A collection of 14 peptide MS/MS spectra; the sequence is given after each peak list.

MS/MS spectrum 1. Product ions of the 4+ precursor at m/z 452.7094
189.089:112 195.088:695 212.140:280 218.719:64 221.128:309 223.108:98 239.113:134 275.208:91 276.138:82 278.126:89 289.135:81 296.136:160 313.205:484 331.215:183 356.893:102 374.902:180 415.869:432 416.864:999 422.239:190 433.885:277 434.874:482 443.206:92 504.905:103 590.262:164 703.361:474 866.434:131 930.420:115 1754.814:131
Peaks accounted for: {"y6-CH4SO": 703.361, "y3": 422.239, "b5": 590.262, "y7": 930.420, "b4": 443.206, "y2": 275.208}
Best match: FGHTFC(+57.02)KYSEEM(+15.99)KK, fairly high
Monoisotopic mass: 1806.8069 Da | Protein: Transcriptional activator protein Pur-alpha (PURA, Q00577)

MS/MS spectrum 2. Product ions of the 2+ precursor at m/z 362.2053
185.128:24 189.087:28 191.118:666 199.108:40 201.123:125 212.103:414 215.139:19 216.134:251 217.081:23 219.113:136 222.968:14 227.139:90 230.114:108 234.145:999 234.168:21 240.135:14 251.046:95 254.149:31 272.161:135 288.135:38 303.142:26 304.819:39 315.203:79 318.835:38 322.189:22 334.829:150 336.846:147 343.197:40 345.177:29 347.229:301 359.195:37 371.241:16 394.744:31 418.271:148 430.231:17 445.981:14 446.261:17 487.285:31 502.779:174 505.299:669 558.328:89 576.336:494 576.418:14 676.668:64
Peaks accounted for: {"y2": 234.145, "y5": 505.299, "a2": 191.118, "y6": 576.336, "int. ASA-H2O": 212.103, "y3": 347.229, "y2-H2O": 216.134, "y4": 418.271, "b2": 219.113, "int. SAL": 272.161, "y4-NH3++": 201.123, "int. ASA": 230.114, "y6-H2O": 558.328, "int. ASAL": 343.197, "b3-H2O": 288.135, "int. SALS": 359.195, "int. SAL-H2O": 254.149, "y5-H2O": 487.285, "int. AL": 185.128}
Best match: FASALSK, high
Monoisotopic mass: 722.3963 Da | Protein: 6-phosphofructo-2-kinase/fructose-2,6-bisphosphatase 3 (PFKFB3, Q16875)

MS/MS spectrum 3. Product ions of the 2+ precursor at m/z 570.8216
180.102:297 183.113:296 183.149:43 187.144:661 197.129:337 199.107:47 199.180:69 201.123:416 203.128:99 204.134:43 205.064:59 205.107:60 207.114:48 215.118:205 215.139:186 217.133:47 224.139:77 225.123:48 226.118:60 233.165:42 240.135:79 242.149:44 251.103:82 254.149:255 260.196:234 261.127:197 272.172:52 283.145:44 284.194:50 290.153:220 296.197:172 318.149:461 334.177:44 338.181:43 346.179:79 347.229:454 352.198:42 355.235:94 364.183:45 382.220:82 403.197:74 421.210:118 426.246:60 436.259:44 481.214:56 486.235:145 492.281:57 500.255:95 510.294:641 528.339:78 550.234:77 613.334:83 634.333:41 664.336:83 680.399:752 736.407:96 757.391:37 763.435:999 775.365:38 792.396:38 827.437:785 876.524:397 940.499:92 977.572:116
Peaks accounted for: {"y7-CH4SO": 763.435, "y7": 827.437, "y6": 680.399, "y4": 510.294, "int. IM(+15.99)G": 318.149, "y3": 347.229, "b2": 201.123, "y8-CH4SO": 876.524, "b2-H2O": 183.113, "y2": 260.196, "b3-H2O": 296.197, "int. GIYS": 421.210, "y9-CH4SO": 977.572, "b5-H2O": 500.255, "b6-H2O": 613.334, "y4-H2O": 492.281, "int. M(+15.99)GIY": 481.214, "int. GIY": 334.177}
Best match: VTIM(+15.99)GIYSIK, high
Monoisotopic mass: 1139.6260 Da | Protein: DNA replication licensing factor MCM5 (MCM5, P33992)

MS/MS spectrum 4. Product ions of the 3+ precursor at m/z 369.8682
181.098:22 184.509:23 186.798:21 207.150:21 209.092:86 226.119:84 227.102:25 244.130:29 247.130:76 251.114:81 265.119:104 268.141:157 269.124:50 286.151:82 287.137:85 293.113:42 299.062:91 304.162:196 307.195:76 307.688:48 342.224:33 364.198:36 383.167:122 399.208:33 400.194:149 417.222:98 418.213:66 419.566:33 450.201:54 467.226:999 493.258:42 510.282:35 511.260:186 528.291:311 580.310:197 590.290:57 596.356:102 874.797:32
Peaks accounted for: {"y3": 467.226, "b4": 528.291, "y4": 580.310, "y2": 304.162, "b4-NH3": 511.260, "b2-NH3": 268.141, "b3": 400.194, "b3-NH3": 383.167, "int. YE-CO": 265.119, "y2-NH3": 287.137, "y2-H2O": 286.151, "y3-NH3": 450.201, "int. YE": 293.113, "precursor-NH3+++": 364.198, "b4-H2O": 510.282, "int. DK": 244.130}
Best match: QRDKLYER, high
Monoisotopic mass: 1106.5833 Da | Protein: Transcriptional regulator protein Pur-beta (PURB, Q96QR8)

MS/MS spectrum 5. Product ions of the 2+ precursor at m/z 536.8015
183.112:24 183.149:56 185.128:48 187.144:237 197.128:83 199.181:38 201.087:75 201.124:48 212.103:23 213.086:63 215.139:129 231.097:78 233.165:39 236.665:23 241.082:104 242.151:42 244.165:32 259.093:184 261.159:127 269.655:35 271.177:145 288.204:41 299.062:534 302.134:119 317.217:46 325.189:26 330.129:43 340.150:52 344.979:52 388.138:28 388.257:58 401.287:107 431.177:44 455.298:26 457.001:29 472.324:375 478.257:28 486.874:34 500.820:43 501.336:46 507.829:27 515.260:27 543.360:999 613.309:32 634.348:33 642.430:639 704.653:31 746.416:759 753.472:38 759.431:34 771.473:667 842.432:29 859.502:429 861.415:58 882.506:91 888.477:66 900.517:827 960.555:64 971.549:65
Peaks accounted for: {"y5": 543.360, "y8": 900.517, "y7": 771.473, "y6": 642.430, "y4": 472.324, "int. EE": 259.093, "y2-NH3": 271.177, "b3": 302.134, "y3": 401.287, "int. EE-H2O": 241.082, "y8-H2O": 882.506, "int. EE-CO": 231.097, "int. AE": 201.087, "y9": 971.549, "int. AL": 185.128, "b4": 431.177, "int. AEE": 330.129, "int. VAA": 242.151, "y2": 288.204, "y4-NH3": 455.298}
Best match: TAEEVAALIR, high
Monoisotopic mass: 1071.5924 Da | Protein: Pre-mRNA-processing-splicing factor 8 (PRPF8, Q6P2Q9)

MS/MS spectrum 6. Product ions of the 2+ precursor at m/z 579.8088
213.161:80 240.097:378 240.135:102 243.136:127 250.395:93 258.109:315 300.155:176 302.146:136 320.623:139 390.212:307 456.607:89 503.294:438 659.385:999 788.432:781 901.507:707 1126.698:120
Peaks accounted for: {"y7": 659.385, "y8": 788.432, "y9": 901.507, "y5": 503.294, "b2-H2O": 240.097, "b2": 258.109, "y4": 390.212, "int. LEG": 300.155, "y3-NH3": 302.146, "int. LE": 243.136, "int. VL": 213.161}
Best match: EQLEGVLAGSR, high
Monoisotopic mass: 1157.6041 Da | Protein: Capping protein, Arp2/3 and myosin-I linker protein 2 (CARMIL2, Q6F5E8)

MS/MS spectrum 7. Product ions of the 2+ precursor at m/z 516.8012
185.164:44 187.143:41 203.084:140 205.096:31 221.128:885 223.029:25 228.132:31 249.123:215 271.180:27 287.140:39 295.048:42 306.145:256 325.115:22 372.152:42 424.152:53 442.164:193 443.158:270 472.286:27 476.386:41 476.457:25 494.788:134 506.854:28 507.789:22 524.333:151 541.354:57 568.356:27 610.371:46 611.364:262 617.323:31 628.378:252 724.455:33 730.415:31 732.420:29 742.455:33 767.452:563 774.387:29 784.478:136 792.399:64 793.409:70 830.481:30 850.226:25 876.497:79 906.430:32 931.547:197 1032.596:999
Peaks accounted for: {"precursor": 1032.596, "a2": 221.128, "y7-NH3": 767.452, "y5-NH3": 611.364, "b3": 306.145, "b2": 249.123, "y8": 931.547, "y4-NH3": 524.333, "y7": 784.478, "y4": 541.354, "y5-H2O": 610.371, "int. FG": 205.096, "y4++": 271.180, "precursor-H2O++": 507.789}
Best match: TFGVSPLRR, high
Monoisotopic mass: 1031.5876 Da | Protein: Protein KPLCE (KPLCE, Q5T750)

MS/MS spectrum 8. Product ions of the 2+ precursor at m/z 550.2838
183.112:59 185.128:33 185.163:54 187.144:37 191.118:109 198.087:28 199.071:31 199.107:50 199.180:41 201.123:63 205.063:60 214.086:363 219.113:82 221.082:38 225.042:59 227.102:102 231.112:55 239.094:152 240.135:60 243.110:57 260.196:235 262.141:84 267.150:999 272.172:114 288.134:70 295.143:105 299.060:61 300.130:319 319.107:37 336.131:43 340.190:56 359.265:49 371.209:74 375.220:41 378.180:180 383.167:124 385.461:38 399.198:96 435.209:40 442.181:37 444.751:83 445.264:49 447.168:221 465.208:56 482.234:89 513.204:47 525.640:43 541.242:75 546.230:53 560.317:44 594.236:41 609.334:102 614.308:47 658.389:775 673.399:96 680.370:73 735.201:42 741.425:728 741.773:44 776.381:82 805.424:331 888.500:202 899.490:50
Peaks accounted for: {"a2": 267.150, "y6": 658.389, "y7-CH4SO": 741.425, "y7": 805.424, "int. GNQ": 300.130, "y2": 260.196, "int. M(+15.99)GNQ": 447.168, "y8-CH4SO": 888.500, "b3-CH4SO": 378.180, "b2": 295.143, "int. GNQV": 399.198, "y3": 359.265, "b3": 442.181, "int. M(+15.99)GN": 319.107}
Best match: FFM(+15.99)GNQVLK, high
Monoisotopic mass: 1098.5532 Da | Protein: X-ray repair cross-complementing protein 5 (XRCC5, P13010)

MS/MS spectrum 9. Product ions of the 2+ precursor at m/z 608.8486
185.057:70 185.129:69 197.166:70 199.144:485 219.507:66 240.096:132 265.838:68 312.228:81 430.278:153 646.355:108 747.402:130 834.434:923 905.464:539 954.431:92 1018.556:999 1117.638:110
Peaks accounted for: {"y9": 1018.556, "y8": 905.464, "b2": 199.144, "y10": 1117.638, "b3": 312.228}
Best match: VVLESGISREK, fairly high
Monoisotopic mass: 1215.6823 Da | Protein: T cell receptor gamma variable 8 (TRGV8, A0A0C4DH27)

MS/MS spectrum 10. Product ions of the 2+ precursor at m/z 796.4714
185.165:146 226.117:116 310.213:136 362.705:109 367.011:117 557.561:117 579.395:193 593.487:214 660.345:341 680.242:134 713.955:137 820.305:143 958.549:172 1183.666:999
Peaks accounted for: {"y10": 1183.666, "y5": 660.345, "y8": 958.549, "a2": 185.165, "b3": 310.213, "int. PQ": 226.117}
Best match: VLPVPQKAVPYPQR, fairly high
Monoisotopic mass: 1590.9246 Da | Protein: Beta-casein (CSN2, P02666)

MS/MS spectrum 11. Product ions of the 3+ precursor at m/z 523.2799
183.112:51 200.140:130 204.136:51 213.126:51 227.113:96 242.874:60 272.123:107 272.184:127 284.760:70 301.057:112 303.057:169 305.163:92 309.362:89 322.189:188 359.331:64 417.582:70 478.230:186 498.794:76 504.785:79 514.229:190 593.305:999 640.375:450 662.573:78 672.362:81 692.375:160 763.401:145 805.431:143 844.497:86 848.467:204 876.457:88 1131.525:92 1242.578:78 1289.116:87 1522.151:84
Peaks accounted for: {"y5": 593.305, "b6-H2O": 640.375, "a8": 848.467, "y2": 322.189, "y6": 692.375, "y7": 763.401, "b7": 805.431, "int. AAE": 272.123, "b2-NH3": 227.113, "y2-NH3": 305.163, "b8": 876.457}
Best match: SRLTLSM(+15.99)AVAAEFR, fairly high
Monoisotopic mass: 1566.8188 Da | Protein: Transcriptional regulator protein Pur-beta (PURB, Q96QR8)

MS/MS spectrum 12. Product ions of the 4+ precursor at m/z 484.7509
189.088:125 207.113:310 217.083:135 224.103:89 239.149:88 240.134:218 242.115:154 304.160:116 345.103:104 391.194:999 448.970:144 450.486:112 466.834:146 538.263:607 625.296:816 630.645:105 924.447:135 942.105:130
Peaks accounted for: {"y3": 391.194, "y5": 625.296, "y4": 538.263, "b2-NH3": 240.134, "int. PGS": 242.115, "int. SE": 217.083, "int. SE-CO": 189.088, "y2": 304.160, "int. PGS-H2O": 224.103, "b2-H2O": 239.149}
Best match: QKLDDQTKPGSLSFSER, fairly high
Monoisotopic mass: 1934.9698 Da | Protein: Runt-related transcription factor 1 (RUNX1, Q01196)

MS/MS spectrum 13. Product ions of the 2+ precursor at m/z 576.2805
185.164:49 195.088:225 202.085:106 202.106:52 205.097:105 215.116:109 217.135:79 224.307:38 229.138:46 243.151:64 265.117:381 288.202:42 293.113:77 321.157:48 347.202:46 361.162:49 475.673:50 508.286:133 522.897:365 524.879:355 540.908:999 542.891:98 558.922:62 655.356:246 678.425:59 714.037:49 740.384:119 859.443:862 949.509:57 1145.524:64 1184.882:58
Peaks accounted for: {"y7": 859.443, "a2": 265.117, "y5": 655.356, "y4": 508.286, "b2": 293.113, "y2-NH3": 321.157}
Best match: YEGFFGLYR, fairly high
Monoisotopic mass: 1150.5447 Da

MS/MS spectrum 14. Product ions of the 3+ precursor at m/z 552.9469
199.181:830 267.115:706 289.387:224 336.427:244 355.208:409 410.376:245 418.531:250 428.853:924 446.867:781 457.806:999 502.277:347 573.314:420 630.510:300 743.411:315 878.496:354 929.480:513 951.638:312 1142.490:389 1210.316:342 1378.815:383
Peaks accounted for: {"a2": 199.181, "y9": 929.480, "y5": 573.314, "y3": 355.208, "y4": 502.277, "y7": 743.411}
Best match: LLGDDDVADGLAFHAK, fairly high
Monoisotopic mass: 1655.8155 Da | Protein: WD repeat-containing protein 62 (WDR62, O43379)

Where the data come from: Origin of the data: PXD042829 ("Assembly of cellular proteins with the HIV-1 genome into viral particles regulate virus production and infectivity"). Sample species: Homo sapiens. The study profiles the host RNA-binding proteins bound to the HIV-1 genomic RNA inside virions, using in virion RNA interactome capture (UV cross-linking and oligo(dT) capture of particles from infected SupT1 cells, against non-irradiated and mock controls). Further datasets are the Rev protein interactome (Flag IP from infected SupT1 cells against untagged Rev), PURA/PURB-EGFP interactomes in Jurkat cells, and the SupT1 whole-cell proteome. Digestion protease: trypsin. Measurements were performed with Q Exactive as the instrument. The software merged each recognised isotope cluster into one peak at charge 1.